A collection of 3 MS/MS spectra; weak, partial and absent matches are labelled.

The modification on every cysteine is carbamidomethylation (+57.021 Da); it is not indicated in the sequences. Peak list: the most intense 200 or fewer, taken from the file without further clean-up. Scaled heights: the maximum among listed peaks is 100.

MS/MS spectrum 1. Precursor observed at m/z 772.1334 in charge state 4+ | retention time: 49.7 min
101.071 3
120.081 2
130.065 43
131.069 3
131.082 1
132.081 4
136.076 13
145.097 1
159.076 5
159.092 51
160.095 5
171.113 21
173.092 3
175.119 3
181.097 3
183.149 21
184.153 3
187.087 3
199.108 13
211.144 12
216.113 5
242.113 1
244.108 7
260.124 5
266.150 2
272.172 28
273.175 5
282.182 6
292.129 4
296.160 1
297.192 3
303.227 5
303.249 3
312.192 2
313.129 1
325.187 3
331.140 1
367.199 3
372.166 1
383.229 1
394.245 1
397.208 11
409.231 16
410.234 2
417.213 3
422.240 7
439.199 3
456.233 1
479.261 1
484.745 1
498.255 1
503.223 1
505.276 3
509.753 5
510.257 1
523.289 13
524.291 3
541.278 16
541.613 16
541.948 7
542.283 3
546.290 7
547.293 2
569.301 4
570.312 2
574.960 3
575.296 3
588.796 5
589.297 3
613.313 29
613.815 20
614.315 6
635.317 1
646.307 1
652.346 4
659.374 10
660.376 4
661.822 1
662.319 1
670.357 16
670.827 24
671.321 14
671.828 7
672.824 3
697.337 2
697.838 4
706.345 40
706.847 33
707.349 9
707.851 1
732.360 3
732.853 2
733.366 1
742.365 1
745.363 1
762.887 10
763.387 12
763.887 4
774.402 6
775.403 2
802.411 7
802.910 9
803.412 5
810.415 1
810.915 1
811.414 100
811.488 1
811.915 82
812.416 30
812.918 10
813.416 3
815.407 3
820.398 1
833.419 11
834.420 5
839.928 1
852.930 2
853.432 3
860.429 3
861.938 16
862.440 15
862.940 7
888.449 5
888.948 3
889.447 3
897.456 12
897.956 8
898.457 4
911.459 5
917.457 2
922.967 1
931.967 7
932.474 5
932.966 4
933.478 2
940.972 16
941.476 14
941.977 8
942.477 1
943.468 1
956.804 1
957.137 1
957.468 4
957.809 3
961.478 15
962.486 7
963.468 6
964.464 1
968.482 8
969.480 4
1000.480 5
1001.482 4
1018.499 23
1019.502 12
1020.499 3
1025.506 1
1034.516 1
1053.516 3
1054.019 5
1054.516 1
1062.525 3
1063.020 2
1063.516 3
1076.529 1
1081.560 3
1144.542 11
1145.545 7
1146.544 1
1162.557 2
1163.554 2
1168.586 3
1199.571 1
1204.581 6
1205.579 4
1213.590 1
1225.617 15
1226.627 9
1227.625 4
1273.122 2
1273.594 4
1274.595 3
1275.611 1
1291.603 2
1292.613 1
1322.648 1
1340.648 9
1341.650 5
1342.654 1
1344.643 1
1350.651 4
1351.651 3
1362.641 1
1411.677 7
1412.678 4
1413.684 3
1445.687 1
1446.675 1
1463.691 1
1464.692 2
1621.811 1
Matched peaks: 101.071 is immonium Q, 136.076 is immonium Y, 175.119 is y1, 181.097 is y3^2+, 397.208 is internal-AIDP, 417.213 is y8-NH3^2+, 503.223 is internal-NQPY, 541.278 is b15^3+, 541.613 is b15^3+ isotope, 541.948 is b15^3+ 2nd isotope, 542.283 is b15^3+ 3rd isotope, 661.822 is b12^2+, 662.319 is b12^2+ isotope, 802.411 is b15-H2O^2+, 802.910 is b15-NH3^2+, 803.412 is b15-NH3^2+ isotope, 811.414 is b15^2+, 811.915 is b15^2+ isotope, 812.416 is b15^2+ 2nd isotope, 812.918 is b15^2+ 3rd isotope, 833.419 is y8-NH3, 834.420 is y8-NH3 isotope, 917.457 is b9-NH3, 1062.525 is b10, 1076.529 is y20^2+, 1322.648 is b12, 1350.651 is y13-NH3, 1351.651 is y13-NH3 isotope, 1411.677 is b27-H2O^2+, 1446.675 is y14-H2O, 1464.692 is y14, 1621.811 is b15
Putative peptide: RHGLEVAGNQPYAIDPAEDTTVPVHGDAR (0.40); alternatively WHEHPQERQELSALREELSALDQGAR (0.05)
Probably co-isolated: TPPAGVFYQGWSATPIANGSLGHDIHHPR, charge 4, m/z 771.64; its peaks: 199.108 is b2, 272.172 is y2, 296.160 is b3, 367.199 is b4, 409.231 is y3, 523.289 is b6, 546.290 is y4, 659.374 is y5, 670.357 is b7, 774.402 is y6, 911.459 is y7, 961.478 is b9, 968.482 is y8, 1018.499 is b10, 1081.560 is y9, 1204.581 is b11, 1225.617 is y11, 1362.641 is b13, 1463.691 is b14

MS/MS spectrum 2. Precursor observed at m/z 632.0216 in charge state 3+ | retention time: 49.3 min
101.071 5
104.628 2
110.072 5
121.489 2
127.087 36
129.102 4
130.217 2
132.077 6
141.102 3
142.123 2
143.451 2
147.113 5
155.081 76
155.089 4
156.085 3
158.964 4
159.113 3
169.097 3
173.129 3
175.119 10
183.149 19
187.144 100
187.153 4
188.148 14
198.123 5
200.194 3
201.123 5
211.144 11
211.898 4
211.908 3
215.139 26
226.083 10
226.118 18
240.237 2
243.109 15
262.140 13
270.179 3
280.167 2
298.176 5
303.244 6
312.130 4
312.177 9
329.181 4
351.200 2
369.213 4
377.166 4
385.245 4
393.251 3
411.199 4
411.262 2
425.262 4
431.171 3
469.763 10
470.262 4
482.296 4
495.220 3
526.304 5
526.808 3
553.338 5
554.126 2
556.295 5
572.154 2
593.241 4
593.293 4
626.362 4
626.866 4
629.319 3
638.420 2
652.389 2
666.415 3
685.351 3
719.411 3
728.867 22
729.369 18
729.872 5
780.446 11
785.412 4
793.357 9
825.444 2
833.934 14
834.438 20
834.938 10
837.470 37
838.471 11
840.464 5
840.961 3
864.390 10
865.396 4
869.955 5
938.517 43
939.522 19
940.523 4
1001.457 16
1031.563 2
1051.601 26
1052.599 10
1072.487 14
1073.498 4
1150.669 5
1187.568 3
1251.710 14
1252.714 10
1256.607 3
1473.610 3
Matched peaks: 175.119 is y1, 469.763 is b9^2+, 470.262 is b9^2+ isotope, 526.304 is b10^2+, 526.808 is b10^2+ isotope, 938.517 is b9, 939.522 is b9 isotope, 940.523 is b9 2nd isotope, 1051.601 is b10, 1052.599 is b10 isotope
Putative peptide: ARESGRPALLELLTDPR (0.90)
Modifications: none
Elemental formula: C81H140N26O26
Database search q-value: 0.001

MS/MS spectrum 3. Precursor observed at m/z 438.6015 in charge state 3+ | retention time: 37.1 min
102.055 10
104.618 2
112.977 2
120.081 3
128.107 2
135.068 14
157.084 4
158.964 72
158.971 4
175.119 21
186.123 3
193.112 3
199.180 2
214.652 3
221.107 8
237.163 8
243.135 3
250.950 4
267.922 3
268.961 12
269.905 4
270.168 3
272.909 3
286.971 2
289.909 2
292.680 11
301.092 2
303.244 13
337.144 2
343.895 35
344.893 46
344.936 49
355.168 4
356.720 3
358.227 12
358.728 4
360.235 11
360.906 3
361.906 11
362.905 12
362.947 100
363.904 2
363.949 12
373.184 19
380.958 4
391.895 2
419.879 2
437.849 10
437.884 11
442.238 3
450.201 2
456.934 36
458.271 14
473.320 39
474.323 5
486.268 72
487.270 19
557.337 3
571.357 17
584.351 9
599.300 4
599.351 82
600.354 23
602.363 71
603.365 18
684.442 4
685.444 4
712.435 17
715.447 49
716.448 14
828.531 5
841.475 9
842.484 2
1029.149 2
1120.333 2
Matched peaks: nothing assigned
Putative peptide: unassigned

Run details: Digest: trypsin. Instrument = Q Exactive HF.